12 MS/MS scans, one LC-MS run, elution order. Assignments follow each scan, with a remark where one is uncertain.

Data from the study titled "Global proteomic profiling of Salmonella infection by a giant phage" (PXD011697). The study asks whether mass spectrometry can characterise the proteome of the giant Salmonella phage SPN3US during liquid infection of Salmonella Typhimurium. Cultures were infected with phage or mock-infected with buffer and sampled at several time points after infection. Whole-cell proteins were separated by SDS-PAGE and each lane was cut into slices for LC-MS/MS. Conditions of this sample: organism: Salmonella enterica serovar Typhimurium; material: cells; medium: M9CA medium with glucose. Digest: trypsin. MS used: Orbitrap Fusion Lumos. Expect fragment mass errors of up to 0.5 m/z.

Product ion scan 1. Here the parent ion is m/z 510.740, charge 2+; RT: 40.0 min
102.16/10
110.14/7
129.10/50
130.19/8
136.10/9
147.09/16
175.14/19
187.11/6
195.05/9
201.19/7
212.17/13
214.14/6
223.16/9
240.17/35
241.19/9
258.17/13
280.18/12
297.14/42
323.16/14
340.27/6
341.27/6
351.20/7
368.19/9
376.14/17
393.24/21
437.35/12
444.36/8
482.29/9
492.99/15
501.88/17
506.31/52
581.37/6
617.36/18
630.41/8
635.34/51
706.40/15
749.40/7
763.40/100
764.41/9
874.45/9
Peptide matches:
1. EQGAELW[+31.9898]R (confidence 0.90)
Chemical formula: C43H65N13O16
Cleavages seen: 6 of 7
Measured neutral mass: 1019.465 Da
Ions assigned: 175.14 y1; 393.24 y2; 506.31 y3; 635.34 y4; 706.40 y5; 763.40 y6; 258.17 b2; 376.14 y2-17; 617.36 y4-18; 874.45 y7-17; 437.35 y7-18(2+); 240.17 b2-18; 297.14 b3-18; 368.19 b4-18; 102.16 a1; 501.88 prec-18(2+); 764.41 y6+i

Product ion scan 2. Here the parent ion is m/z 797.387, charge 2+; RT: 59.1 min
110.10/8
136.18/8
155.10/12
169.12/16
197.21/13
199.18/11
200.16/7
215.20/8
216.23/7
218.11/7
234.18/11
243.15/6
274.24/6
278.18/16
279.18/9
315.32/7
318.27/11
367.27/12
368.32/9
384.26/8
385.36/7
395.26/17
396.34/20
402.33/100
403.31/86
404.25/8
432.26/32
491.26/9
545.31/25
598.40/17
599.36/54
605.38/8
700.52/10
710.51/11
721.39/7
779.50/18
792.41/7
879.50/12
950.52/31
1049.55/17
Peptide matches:
1. [+26.0157]-AGYNLVASATEGQMR (confidence 0.85)
2. something else (confidence 0.15)
Cleavages seen: 9 of 14
Measured neutral mass: 1592.759 Da
Ions assigned: 491.26 y4; 721.39 y6; 792.41 y7; 879.50 y8; 950.52 y9; 1049.55 y10; 155.10 b2; 318.27 b3; 432.26 b4; 545.31 b5; 136.18 immonium Y

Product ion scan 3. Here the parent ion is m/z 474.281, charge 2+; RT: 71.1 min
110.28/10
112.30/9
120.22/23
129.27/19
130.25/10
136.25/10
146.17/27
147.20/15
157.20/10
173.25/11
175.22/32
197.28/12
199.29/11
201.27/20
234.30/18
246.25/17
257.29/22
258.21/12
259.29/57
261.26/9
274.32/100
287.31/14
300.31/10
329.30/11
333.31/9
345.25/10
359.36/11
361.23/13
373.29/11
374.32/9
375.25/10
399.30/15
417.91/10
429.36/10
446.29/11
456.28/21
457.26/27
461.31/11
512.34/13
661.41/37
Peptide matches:
1. [+26.0157]-LFSLGAVSK (confidence 0.80)
2. something else (confidence 0.20)
Measured neutral mass: 946.547 Da
Ions assigned: 147.20 y1; 234.30 y2; 333.31 y3; 461.31 y5; 661.41 y7; 287.31 b2; 374.32 b3; 259.29 a2; 120.22 immonium F

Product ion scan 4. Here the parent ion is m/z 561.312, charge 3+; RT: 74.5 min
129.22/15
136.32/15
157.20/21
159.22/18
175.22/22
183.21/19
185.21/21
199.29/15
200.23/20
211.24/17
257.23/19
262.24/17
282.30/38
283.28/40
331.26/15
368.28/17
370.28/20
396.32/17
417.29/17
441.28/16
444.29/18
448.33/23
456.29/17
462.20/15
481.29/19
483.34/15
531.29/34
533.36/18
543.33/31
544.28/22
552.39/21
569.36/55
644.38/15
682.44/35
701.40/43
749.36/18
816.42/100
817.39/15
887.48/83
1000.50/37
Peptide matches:
1. AQGAQLILAN[+0.9840]GLNLER (confidence 0.40)
2. something else (confidence 0.60)
Measured neutral mass: 1680.914 Da
Ions assigned: 175.22 y1; 417.29 y3; 531.29 y4; 644.38 y5; 701.40 y6; 816.42 y7; 887.48 y8; 444.29 y8(2+); 1000.50 y9; 200.23 b2; 257.23 b3; 129.22 b3(2+); 456.29 b5; 569.36 b6; 682.44 b7; 157.20 y1-18; 552.39 b6-17; 817.39 y7+i

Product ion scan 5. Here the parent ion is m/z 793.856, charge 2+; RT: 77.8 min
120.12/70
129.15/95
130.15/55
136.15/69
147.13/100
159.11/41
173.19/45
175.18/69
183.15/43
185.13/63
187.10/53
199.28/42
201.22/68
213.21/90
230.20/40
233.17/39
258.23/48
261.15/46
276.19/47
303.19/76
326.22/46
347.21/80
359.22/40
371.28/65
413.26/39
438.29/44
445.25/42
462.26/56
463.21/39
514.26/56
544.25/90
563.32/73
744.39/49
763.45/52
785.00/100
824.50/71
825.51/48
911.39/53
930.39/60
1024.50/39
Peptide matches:
1. M[+15.9949]METVFS[-18.0106]SLTDAEK (confidence 0.30)
2. M[+15.9949]MET[-18.0106]VFSSLTDAEK (confidence 0.30)
3. M[+15.9949]ME[-18.0106]TVFSSLTDAEK (confidence 0.15)
4. MM[+15.9949]E[-18.0106]TVFSSLTDAEK (confidence 0.05)
5. something else (confidence 0.20)
Measured neutral mass: 1585.697 Da
Ions assigned (top candidate): 147.13 y1; 276.19 y2; 347.21 y3; 462.26 y4; 563.32 y5; 763.45 y7; 824.50 b7; 911.39 b8; 1024.50 b9; 129.15 y1-18; 261.15 b2-18; 785.00 prec-18(2+); 825.51 b7+i

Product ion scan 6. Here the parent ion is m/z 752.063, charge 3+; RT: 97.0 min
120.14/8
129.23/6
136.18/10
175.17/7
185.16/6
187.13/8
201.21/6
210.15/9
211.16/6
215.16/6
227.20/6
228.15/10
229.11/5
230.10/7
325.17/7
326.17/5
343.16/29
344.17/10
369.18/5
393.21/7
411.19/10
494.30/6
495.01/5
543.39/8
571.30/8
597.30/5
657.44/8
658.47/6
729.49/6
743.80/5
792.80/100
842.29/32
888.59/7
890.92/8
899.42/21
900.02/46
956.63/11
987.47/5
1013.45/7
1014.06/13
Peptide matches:
1. [+43.0058]-ANDIDVPSALIDSEIDVLRR (confidence 0.80)
2. something else (confidence 0.20)
Measured neutral mass: 2253.167 Da
Ions assigned: 175.17 y1; 543.39 y4; 987.47 y8; 494.30 y8(2+); 743.80 y13(2+); 792.80 y14(2+); 842.29 y15(2+); 899.42 y16(2+); 1013.45 y18(2+); 201.21 a2

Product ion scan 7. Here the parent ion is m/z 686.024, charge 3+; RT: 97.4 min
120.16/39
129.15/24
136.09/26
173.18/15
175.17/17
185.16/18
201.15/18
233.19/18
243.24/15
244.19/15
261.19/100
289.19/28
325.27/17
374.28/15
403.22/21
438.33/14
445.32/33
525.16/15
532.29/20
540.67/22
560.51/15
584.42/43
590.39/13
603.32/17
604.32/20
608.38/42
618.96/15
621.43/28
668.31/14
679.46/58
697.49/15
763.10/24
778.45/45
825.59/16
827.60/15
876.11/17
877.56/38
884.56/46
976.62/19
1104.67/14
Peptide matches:
1. [+26.0157]-DFNEALVHQVVVAYAAGAR (confidence 0.80)
2. something else (confidence 0.20)
Measured neutral mass: 2055.050 Da
Ions assigned: 175.17 y1; 374.28 y4; 445.32 y5; 608.38 y6; 679.46 y7; 778.45 y8; 976.62 y10; 1104.67 y11; 621.43 y12(2+); 763.10 y15(2+); 827.60 y16(2+); 884.56 y17(2+); 289.19 b2; 403.22 b3; 532.29 b4; 603.32 b5; 540.67 b9(2+); 261.19 a2; 877.56 y9 or b16(2+); 120.16 immonium F; 136.09 immonium Y

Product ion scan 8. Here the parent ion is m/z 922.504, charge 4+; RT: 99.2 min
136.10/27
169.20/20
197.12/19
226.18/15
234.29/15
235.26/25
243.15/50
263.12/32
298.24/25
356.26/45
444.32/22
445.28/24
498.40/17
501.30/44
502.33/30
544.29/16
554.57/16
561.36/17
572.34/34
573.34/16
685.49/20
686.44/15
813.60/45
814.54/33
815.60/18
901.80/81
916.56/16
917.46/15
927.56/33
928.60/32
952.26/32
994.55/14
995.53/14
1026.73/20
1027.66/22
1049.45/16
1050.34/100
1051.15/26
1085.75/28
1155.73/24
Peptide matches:
1. NQLPSGSELSLYDIAPVTPGVAVDLSHIPTAVK[+57.0215]IK (confidence 0.35)
2. something else (confidence 0.65)
Measured neutral mass: 3685.987 Da
Ions assigned: 445.28 y3; 813.60 y7; 901.80 y17(2+); 952.26 y18(2+); 1050.34 y20(2+); 1085.75 y21(2+); 243.15 b2; 356.26 b3; 226.18 b2-17; 995.53 b10-18; 136.10 immonium Y

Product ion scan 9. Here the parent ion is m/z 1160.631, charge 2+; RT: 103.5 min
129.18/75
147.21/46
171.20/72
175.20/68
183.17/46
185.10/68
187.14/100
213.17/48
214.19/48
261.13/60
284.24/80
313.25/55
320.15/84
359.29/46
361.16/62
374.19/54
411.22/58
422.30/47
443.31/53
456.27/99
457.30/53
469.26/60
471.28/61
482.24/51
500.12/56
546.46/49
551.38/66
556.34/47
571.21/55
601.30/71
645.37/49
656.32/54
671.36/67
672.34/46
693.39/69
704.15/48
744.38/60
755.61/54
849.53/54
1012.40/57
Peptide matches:
1. YPLSLAVIAC[+57.0215]N[+0.9840]TASTVSLPALR at M+2 (confidence 0.45)
2. YPLSLAVIAC[+57.0215]NTASTVSLPALR at M+3 (confidence 0.40)
3. something else (confidence 0.15)
Measured neutral mass: 2319.247 Da (M+2 peak)
Ions assigned (top candidate): 175.20 y1; 359.29 y3; 456.27 y4; 656.32 y6; 755.61 y7; 261.13 b2; 374.19 b3; 645.37 b6; 744.38 b7; 551.38 y5-18; 556.34 b5-18

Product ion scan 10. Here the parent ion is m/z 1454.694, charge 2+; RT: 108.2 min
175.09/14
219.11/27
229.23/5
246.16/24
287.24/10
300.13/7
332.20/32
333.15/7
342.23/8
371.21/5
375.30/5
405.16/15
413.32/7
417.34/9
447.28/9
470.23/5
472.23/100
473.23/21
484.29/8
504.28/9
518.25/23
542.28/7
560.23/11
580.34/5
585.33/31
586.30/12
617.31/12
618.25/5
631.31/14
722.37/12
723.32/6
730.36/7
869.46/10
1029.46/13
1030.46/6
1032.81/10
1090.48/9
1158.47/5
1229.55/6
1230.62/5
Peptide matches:
1. FAIIDAVN[+0.9840]GDEYLSGLAEC[+57.0215]FHLPEAR (confidence 0.45)
2. FAILDAVN[+0.9840]GDEYLSGLAEC[+57.0215]FHLPEAR (confidence 0.45)
3. something else (confidence 0.10)
Measured neutral mass: 2907.373 Da
Ions assigned (top candidate): 175.09 y1; 246.16 y2; 375.30 y3; 472.23 y4; 585.33 y5; 722.37 y6; 869.46 y7; 1029.46 y8; 1158.47 y9; 1229.55 y10; 1032.81 y18(2+); 1090.48 y19(2+); 219.11 b2; 332.20 b3; 560.23 b5; 631.31 b6; 730.36 b7; 229.23 y2-17; 542.28 b5-18; 417.34 a4; 473.23 y4+i; 586.30 y5+i; 723.32 y6+i; 1030.46 y8+i; 1230.62 y10+i

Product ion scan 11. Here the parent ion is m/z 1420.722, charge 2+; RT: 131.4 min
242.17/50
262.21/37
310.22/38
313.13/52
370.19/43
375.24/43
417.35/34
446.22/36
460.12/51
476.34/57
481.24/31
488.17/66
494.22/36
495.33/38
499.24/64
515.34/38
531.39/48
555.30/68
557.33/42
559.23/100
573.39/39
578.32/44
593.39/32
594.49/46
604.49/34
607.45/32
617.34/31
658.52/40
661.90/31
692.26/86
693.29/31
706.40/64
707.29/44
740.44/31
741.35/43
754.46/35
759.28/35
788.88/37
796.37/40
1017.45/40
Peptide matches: unassigned
Measured neutral mass: 2839.429 Da

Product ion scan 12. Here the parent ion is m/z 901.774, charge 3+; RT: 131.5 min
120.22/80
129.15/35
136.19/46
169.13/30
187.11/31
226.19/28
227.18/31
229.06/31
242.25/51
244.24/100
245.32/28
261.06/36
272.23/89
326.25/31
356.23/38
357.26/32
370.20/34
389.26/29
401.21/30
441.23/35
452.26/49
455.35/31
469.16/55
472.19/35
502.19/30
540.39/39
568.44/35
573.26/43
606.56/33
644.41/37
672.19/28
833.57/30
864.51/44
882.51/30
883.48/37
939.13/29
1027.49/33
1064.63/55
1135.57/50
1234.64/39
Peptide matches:
1. VWDSVLSEEAVLAFEYGYATAEPR at M+1 (confidence 0.90)
Chemical formula: C124H180N28O40
Cleavages seen: 6 of 23
Measured neutral mass: 2702.300 Da (M+1 peak)
Ions assigned: 272.23 y2; 472.19 y4; 573.26 y5; 644.41 y6; 864.51 y8; 1027.49 y9; 401.21 y3 or b3; 120.22 immonium F; 136.19 immonium Y